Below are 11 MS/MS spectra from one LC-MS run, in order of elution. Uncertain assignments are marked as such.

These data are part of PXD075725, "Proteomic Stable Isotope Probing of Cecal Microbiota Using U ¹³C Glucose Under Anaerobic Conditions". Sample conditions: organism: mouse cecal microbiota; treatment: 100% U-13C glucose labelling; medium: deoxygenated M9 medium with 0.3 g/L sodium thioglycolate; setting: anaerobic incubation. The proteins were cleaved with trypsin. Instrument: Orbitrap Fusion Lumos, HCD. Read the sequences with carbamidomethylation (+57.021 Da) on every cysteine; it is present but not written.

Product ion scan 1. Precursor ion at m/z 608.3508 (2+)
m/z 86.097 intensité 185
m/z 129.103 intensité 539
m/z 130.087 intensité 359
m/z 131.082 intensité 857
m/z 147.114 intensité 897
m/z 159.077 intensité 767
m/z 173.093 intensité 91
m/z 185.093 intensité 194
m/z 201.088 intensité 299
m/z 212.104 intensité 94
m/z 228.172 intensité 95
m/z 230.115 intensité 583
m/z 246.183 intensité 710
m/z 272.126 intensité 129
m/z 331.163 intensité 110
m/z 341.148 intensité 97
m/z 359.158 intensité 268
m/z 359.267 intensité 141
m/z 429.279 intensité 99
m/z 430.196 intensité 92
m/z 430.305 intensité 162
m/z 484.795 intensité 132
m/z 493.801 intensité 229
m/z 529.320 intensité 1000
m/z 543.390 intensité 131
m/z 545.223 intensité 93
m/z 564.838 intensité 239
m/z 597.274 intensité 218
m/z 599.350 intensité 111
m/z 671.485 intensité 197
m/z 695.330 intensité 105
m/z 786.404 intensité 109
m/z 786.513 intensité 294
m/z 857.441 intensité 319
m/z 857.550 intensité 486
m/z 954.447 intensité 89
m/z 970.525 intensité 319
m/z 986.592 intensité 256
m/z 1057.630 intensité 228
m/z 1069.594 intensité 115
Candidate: SAAEADKLAIVK
Posterior probability: 99%
Runners-up: none in contention
Assignments: {"y1": 147.114, "y2": 246.183, "y3": 359.267, "y4": 430.305, "y5": 543.390, "y6": 671.485, "y7": 786.513, "y8": 857.550, "y8++": 429.279, "y9": 986.592, "y9++": 493.801, "y10": 1057.630, "y10++": 529.320, "y11++": 564.838, "b2": 159.077, "b3": 230.115, "b4": 359.158, "b5": 430.196, "b6": 545.223, "b8": 786.404, "b9": 857.441, "b10": 970.525, "b11": 1069.594, "y1-H2O": 129.103, "y1-NH3": 130.087, "y2-H2O": 228.172, "y9-H2O++": 484.795, "b3-H2O": 212.104, "b4-H2O": 341.148, "a2": 131.082, "a4": 331.163, "precursor-H2O++": 599.350, "int. AE-CO": 173.093, "int. AE": 201.088, "int. AAE": 272.126, "immonium L/I": 86.097}

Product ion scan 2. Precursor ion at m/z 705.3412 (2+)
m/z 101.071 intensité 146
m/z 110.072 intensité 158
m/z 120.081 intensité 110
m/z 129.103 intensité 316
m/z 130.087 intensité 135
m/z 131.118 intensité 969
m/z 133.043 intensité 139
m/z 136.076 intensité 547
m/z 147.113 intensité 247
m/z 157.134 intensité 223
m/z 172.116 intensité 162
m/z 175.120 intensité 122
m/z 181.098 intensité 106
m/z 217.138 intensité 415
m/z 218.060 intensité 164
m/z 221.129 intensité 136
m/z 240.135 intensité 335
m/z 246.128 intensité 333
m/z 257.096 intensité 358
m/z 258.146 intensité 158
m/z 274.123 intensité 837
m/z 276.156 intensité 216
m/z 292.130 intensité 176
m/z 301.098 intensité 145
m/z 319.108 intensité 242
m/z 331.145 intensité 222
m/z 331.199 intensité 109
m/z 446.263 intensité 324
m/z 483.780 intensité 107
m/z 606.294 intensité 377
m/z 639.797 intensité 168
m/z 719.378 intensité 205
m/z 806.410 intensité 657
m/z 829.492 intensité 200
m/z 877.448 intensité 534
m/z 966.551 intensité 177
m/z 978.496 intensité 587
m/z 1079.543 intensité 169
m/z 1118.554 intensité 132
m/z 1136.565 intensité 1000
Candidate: LCGTTASLCGIEK
Posterior probability: 99%
Runners-up: none in contention
Assignments: {"y1": 147.113, "y2": 276.156, "y4": 446.263, "y5": 606.294, "y6": 719.378, "y7": 806.410, "y8": 877.448, "y9": 978.496, "y10": 1079.543, "y11": 1136.565, "b2": 274.123, "b3": 331.145, "y1-H2O": 129.103, "y1-NH3": 130.087, "y2-H2O": 258.146, "y11-H2O": 1118.554, "y12-H2O++": 639.797, "a2": 246.128, "int. CG": 218.060, "int. CGT-H2O": 301.098, "int. CGT": 319.108, "immonium C(cam)": 133.043}

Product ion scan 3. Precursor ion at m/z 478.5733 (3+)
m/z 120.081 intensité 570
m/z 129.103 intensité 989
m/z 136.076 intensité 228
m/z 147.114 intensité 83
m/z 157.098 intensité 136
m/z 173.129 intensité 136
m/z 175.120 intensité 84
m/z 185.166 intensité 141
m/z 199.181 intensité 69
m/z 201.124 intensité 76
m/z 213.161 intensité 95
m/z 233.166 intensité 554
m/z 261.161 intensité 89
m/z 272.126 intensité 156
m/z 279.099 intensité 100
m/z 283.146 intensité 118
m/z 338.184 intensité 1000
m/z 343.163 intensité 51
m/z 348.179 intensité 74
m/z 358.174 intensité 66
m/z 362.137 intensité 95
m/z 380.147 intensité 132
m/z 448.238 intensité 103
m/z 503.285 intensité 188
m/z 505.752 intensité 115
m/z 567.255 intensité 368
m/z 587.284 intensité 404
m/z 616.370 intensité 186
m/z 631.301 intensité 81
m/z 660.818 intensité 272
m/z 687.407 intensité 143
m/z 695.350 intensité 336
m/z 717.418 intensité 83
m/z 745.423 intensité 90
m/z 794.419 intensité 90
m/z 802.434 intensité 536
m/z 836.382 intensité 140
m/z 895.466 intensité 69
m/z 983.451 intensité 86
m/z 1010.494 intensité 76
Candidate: LFYDTVKGGDYR
Posterior probability: 99%
Runners-up: none in contention
Assignments: {"y1": 175.120, "y2": 338.184, "y5": 567.255, "y6": 695.350, "y6++": 348.179, "y7": 794.419, "y8": 895.466, "y8++": 448.238, "y9": 1010.494, "y9++": 505.752, "y10++": 587.284, "y11++": 660.818, "b2": 261.161, "a2": 233.166, "int. TV-CO": 173.129, "int. TV": 201.124, "int. YD": 279.099, "int. KGGD": 358.174, "int. YDT-H2O": 362.137, "int. YDT": 380.147, "immonium F": 120.081, "immonium Y": 136.076}

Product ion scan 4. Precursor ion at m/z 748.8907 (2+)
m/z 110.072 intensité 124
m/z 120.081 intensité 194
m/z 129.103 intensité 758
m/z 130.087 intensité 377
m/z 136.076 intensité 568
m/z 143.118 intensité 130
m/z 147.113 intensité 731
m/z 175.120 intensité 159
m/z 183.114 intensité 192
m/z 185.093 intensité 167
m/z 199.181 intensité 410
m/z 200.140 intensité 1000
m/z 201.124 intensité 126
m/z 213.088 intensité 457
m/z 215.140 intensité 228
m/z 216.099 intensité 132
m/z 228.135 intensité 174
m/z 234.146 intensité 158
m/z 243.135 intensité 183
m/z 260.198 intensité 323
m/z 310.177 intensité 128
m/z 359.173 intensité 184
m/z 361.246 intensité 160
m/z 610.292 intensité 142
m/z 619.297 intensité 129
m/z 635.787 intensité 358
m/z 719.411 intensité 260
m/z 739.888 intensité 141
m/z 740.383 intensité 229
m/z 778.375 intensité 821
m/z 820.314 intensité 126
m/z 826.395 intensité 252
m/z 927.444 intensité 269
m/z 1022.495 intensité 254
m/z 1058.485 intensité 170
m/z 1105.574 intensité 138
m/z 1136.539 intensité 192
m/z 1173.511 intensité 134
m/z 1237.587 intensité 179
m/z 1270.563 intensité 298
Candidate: LRDETYPFNTLK
Posterior probability: 90%
Runners-up: none in contention
Assignments: {"y1": 147.113, "y2": 260.198, "y3": 361.246, "y6": 719.411, "b6": 778.375, "b8": 1022.495, "b9": 1136.539, "b10": 1237.587, "b10++": 619.297, "y1-H2O": 129.103, "y1-NH3": 130.087, "b10-H2O++": 610.292, "precursor-H2O++": 739.888, "precursor-NH3++": 740.383, "int. TL": 215.140, "int. NT": 216.099, "int. PFN": 359.173, "immonium F": 120.081, "immonium Y": 136.076}

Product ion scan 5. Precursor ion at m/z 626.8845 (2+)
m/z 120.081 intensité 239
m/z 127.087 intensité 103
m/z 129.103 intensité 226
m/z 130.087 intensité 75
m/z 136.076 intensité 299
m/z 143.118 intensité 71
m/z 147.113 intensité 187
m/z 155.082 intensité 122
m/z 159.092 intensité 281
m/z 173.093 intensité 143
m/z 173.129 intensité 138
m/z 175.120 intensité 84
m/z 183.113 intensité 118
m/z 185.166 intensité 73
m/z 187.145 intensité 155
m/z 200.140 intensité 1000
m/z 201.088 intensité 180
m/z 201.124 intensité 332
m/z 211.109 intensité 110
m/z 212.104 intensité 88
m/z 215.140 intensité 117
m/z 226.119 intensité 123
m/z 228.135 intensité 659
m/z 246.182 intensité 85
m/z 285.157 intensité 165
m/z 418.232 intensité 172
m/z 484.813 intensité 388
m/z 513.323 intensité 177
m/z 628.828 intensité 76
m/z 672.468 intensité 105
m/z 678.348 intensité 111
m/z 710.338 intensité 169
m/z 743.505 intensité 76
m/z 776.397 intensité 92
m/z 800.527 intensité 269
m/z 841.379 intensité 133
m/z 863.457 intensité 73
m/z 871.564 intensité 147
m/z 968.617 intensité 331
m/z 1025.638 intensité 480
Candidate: NLGPAGATLVIVK
Posterior probability: 99%
Runners-up: none in contention
Assignments: {"y1": 147.113, "y2": 246.182, "y6": 672.468, "y7": 743.505, "y8": 800.527, "y9": 871.564, "y10": 968.617, "y10++": 484.813, "y11": 1025.638, "y11++": 513.323, "b2": 228.135, "b3": 285.157, "y1-H2O": 129.103, "y1-NH3": 130.087, "b2-NH3": 211.109, "a2": 200.140, "int. GP-CO": 127.087, "int. GP": 155.082, "int. AT": 173.093, "int. TL-CO": 187.145, "int. TL": 215.140, "int. GPA": 226.119}

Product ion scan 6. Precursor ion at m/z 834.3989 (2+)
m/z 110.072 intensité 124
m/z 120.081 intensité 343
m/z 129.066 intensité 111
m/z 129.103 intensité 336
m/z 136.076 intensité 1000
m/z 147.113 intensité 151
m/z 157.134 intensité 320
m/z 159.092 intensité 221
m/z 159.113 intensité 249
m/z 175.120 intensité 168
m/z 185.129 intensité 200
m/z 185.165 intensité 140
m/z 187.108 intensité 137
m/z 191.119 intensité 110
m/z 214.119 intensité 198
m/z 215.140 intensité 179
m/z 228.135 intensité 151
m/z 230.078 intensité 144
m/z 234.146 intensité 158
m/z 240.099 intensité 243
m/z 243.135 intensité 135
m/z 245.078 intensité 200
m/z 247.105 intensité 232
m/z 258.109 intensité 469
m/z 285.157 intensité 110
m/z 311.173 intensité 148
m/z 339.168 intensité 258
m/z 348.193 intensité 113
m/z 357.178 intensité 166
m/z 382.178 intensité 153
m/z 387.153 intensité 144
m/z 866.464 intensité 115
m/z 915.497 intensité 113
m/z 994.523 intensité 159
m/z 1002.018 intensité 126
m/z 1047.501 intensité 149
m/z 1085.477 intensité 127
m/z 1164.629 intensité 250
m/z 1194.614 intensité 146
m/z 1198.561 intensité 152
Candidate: ALYSWSDEDKLINN
Posterior probability: 90%
Runners-up: none in contention
Assignments: {"y2": 247.105, "y9": 1047.501, "b2": 185.129, "b3": 348.193, "y2-NH3": 230.078, "a2": 157.134, "immonium Y": 136.076, "immonium W": 159.092}

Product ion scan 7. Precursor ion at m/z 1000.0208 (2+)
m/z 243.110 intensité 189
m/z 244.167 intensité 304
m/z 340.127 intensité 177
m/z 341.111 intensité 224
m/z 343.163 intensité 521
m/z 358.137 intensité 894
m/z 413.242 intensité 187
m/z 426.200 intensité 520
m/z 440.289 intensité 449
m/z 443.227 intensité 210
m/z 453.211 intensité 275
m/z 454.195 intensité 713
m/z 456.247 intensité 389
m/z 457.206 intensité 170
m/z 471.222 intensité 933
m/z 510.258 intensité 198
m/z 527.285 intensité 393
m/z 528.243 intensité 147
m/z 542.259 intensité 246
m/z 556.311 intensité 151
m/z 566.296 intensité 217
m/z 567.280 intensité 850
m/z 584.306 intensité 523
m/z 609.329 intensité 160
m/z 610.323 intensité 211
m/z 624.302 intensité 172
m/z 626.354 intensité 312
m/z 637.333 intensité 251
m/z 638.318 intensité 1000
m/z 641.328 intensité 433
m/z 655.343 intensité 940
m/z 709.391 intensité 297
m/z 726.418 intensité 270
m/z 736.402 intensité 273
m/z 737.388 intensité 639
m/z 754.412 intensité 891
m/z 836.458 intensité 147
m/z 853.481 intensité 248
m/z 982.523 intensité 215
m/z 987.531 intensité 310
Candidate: NVPCTVIEVGPCVVTQVK
Posterior probability: 60%
Runners-up: none in contention
Assignments: {"y9": 987.531}

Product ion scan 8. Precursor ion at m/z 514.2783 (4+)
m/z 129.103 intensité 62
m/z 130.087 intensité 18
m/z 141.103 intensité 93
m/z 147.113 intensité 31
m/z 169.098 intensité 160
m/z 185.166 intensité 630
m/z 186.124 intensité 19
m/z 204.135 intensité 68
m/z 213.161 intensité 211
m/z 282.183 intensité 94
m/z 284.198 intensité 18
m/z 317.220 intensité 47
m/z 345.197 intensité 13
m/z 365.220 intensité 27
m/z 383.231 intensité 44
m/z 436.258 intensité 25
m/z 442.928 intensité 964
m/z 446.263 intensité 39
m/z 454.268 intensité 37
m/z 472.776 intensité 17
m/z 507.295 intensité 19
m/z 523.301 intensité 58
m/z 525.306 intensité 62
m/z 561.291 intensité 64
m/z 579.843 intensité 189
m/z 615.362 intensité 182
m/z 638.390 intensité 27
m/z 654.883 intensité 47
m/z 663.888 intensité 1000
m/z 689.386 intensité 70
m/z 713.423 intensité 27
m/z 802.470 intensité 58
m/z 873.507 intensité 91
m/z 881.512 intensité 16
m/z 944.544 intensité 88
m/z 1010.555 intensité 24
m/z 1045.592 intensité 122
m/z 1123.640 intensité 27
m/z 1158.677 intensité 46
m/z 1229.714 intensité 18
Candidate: DKAIAYHDTVAPLLEEIR
Posterior probability: 40%
Runners-up: IVINMGIGDARENPKGLEK (prob. 15%)
Different peptides fit this precursor.
Assignments (best match): {"y10-NH3": 1123.640}
Likely also present: IVPALTAALKDELGK/3 at m/z 513.64, with y1 147.113, y2 204.135, b2 213.161, y3 317.220, y4 446.263, y5 561.291, y6 689.386, y7 802.470, y8 873.507, y9 944.544, y10 1045.592, y11 1158.677, y12 1229.714

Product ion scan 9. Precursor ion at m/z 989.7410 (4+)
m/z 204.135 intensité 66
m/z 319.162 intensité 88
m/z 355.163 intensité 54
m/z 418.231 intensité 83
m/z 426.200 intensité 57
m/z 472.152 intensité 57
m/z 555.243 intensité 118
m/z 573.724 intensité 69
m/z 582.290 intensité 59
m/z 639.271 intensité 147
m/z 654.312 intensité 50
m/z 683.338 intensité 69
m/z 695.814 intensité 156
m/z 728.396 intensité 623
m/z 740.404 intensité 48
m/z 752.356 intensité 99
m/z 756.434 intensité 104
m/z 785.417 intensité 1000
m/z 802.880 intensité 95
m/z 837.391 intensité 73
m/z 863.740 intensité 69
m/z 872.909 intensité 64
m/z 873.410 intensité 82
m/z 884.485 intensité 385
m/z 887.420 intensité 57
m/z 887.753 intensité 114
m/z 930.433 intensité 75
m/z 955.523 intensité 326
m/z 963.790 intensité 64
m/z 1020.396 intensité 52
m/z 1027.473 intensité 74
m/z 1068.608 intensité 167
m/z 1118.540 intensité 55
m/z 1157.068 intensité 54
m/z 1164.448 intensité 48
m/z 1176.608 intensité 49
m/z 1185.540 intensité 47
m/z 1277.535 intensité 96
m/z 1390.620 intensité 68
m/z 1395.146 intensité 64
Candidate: QCEAEETTASGIILTSASQEKPQEAEVIAVGPGGVVDGK
Posterior probability: 90%
Runners-up: none in contention
Assignments: {"y2": 204.135, "y3": 319.162, "y4": 418.231, "y8": 728.396, "y9": 785.417, "y10": 884.485, "y11": 955.523, "y12": 1068.608, "y24++": 1176.608, "b9": 1020.396, "b11": 1164.448, "b12": 1277.535, "b13": 1390.620, "b26++": 1395.146, "b4-NH3": 472.152, "int. PQE": 355.163, "int. PQEA": 426.200, "int. PQEAE": 555.243, "int. PQEAEV": 654.312}

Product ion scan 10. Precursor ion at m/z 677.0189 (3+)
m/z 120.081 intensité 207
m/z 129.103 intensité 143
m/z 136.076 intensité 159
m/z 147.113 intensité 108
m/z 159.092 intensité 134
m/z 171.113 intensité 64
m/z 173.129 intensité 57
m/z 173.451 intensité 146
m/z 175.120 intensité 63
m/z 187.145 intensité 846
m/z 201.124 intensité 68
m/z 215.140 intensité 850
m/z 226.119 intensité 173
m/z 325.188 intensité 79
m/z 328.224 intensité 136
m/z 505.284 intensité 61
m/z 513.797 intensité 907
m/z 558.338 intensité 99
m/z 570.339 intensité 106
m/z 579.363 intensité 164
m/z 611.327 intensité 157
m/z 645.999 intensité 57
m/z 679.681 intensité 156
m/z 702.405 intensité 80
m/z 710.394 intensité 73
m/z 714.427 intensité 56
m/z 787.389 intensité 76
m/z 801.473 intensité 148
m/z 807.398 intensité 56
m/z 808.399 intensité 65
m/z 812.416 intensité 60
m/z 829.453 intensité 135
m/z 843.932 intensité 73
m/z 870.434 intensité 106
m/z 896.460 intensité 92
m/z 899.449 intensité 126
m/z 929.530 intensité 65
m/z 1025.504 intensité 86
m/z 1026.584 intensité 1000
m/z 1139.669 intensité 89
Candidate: TLQIGELHFDGLELMNAK
Posterior probability: 60%
Runners-up: none in contention
Assignments: {"y1": 147.113, "y14++": 787.389, "y15++": 843.932, "b2": 215.140, "y1-H2O": 129.103, "y2-NH3": 201.124, "y16-NH3++": 899.449, "b3-H2O": 325.188, "a2": 187.145, "immonium F": 120.081}
Likely also present: TLIPQVIAELEK/2 at m/z 677.40, with b3 328.224, y6 702.405, y7 801.473, y8 929.530, y9 1026.584, y10 1139.669

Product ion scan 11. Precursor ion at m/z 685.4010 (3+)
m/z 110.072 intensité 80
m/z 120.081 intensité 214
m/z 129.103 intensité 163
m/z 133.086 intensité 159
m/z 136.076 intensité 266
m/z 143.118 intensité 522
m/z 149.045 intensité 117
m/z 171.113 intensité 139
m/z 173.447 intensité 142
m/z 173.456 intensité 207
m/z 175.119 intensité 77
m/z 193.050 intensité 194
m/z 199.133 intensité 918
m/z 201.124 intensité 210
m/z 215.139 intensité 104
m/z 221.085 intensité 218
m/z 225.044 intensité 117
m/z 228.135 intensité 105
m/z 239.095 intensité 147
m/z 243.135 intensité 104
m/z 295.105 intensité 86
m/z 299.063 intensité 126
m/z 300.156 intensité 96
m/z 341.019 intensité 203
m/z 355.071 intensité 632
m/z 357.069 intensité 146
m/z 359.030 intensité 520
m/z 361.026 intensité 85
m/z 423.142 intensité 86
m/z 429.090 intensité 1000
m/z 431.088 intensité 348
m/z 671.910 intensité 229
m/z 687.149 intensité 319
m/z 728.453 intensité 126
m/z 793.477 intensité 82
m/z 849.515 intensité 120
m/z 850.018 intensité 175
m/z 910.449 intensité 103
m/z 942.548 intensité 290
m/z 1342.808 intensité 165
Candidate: AVGELELPVEILKDFLIR
Posterior probability: 90%
Runners-up: none in contention
Assignments: {"y1": 175.119, "y11": 1342.808, "y11++": 671.910, "y12++": 728.453, "y14++": 849.515, "y16++": 942.548, "b2": 171.113, "b3": 228.135, "a2": 143.118, "int. GEL": 300.156, "immonium F": 120.081, "y14++ isotope": 850.018}